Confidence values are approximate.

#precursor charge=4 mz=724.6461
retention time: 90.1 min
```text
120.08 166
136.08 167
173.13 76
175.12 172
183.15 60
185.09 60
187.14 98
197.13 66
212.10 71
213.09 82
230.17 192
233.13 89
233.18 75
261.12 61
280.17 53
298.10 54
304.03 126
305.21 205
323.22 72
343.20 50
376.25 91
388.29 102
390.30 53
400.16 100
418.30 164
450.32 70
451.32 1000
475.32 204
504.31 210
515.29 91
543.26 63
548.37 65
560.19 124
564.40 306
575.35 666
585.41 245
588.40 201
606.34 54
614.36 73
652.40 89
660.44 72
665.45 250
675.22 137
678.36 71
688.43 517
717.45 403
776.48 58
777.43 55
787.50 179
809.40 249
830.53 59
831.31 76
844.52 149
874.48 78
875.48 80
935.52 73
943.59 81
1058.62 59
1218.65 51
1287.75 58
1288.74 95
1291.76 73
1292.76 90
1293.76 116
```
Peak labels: imm. F at 120.08; int PS at 185.09; int DP at 213.09; int C(cam)H at 298.10; cleaved tag at 305.21; int LQT at 343.20; b1 at 376.25; int HFD at 400.16; y1 at 451.32; b3 at 504.31; int N(deam)C(cam)HF at 560.19; y2 at 564.40; b4 at 575.35; a5 at 660.44; y3 at 665.45; b11 2+ at 678.36; b5 at 688.43; y4-NH3 at 776.48; b6 at 787.50; b13 2+ at 809.40; b7 at 844.52; b8 at 943.59; b9 at 1058.62; b10 at 1218.65
Interpretation: (tmtpro)-AGAAIVGVN(deam)C(cam)HFDPSTSLQTIK(tmtpro) [0.99]
Chemical formula: C115[13C]14H209N29[15N]4O39S; Monoisotopic mass: 2894.5457 Da; Intensity explained: 53%; Cleavages seen: 14 of 21; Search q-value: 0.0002; Order taken from the database: G2-A3, F12-D13, P14-Q19

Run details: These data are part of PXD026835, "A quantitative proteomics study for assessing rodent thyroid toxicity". Species: Rattus norvegicus. Sample conditions: strain: Wistar (RjHan:WI), male; material: liver; fraction: 2. Proteins were digested with trypsin. The fragmentation method was HCD, and the measurements were made on Q Exactive HF.